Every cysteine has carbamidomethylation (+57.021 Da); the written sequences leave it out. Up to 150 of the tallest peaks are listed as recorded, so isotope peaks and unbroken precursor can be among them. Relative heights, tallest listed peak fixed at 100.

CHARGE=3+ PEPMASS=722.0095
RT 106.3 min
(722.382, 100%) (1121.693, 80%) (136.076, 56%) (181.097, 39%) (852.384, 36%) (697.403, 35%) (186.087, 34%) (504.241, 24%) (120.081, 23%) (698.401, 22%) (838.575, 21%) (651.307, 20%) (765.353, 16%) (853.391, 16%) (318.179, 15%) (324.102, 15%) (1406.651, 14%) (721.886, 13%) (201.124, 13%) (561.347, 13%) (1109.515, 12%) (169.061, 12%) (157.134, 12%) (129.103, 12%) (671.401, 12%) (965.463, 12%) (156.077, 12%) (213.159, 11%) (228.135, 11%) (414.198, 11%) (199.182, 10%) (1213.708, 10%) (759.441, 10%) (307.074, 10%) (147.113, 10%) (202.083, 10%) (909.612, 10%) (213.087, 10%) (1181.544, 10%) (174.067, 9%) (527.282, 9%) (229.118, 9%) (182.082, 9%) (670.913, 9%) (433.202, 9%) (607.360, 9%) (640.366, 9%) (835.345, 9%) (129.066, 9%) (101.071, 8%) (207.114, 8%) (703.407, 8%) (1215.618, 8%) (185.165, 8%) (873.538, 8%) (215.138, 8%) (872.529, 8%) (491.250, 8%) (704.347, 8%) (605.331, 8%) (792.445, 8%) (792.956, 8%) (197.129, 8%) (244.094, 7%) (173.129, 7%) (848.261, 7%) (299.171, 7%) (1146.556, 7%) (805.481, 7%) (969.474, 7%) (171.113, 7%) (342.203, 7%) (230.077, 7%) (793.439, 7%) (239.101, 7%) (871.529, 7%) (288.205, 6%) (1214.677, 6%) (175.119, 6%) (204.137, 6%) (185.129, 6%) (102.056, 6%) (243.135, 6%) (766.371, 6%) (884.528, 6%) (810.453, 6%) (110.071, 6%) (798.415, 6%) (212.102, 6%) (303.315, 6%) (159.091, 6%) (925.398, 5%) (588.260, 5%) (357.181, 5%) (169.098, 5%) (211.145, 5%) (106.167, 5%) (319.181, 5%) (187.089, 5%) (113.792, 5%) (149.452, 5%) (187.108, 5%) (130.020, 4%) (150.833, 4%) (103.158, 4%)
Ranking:
* GQLDLINDGEGSLSNFADNGK 99%
Mods: none
Mass error: -0.6 ppm
Explained intensity: 28%
Cleavages seen: 15 of 20
Observed mass: 2163.007 Da
Assigned peaks:
  101.071 immonium Q
  102.056 immonium E
  120.081 immonium F
  129.103 y1-H2O
  147.113 y1
  169.061 b2-NH3
  186.087 b2
  187.089 b2 M+1
  187.108 y2-NH3
  204.137 y2
  244.094 internal-GEG
  299.171 b3
  318.179 y3
  319.181 y3 M+1
  342.203 internal-LDL
  414.198 b4
  433.202 y4
  504.241 y5
  527.282 b5
  640.366 b6
  651.307 y6
  765.353 y7
  835.345 y8-NH3
  852.384 y8
  853.391 y8 M+1
  965.463 y9
  1109.515 y11
  1181.544 b12-H2O

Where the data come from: Protease: trypsin. These are HCD spectra.